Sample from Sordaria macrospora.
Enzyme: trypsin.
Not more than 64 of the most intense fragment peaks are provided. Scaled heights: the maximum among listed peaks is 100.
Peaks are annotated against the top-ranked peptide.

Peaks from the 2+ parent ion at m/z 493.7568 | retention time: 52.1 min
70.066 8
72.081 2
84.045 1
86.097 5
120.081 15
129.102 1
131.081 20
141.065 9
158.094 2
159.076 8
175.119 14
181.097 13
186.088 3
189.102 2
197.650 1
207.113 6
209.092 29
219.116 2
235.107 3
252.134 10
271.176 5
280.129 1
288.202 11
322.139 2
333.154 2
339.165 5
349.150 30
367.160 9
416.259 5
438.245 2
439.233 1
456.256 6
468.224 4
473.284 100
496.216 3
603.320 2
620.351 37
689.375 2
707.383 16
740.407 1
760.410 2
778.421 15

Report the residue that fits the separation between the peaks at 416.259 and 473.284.
That is a gap of 57.025, so it matches glycine (G) (residue mass 57.021).

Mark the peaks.
m/z 175.119: y1+
m/z 288.202: y2+
m/z 416.259: y3+
m/z 473.284: y4+
m/z 620.351: y5+
m/z 707.383: y6+
m/z 778.421: y7+
m/z 438.245: y8++
m/z 209.092: b2+
m/z 280.129: b3+
m/z 367.160: b4+
m/z 158.094: y1-NH3+
m/z 271.176: y2-NH3+
m/z 456.256: y4-NH3+
m/z 603.320: y5-NH3+
m/z 689.375: y6-H2O+
m/z 760.410: y7-H2O+
m/z 349.150: b4-H2O+
m/z 496.216: b5-H2O+
m/z 84.045: a1+
m/z 181.097: a2+
m/z 252.134: a3+
m/z 339.165: a4+
m/z 131.081: internal AS-CO
m/z 141.065: internal AS-H2O
m/z 159.076: internal AS
m/z 186.088: internal GQ
m/z 207.113: internal SF-CO
m/z 235.107: internal SF
m/z 333.154: internal FGQ
m/z 70.066: imm P
m/z 86.097: imm L/I
m/z 120.081: imm F

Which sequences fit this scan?
  [Gln->pyro-Glu]-QPASFGQLR | 0.99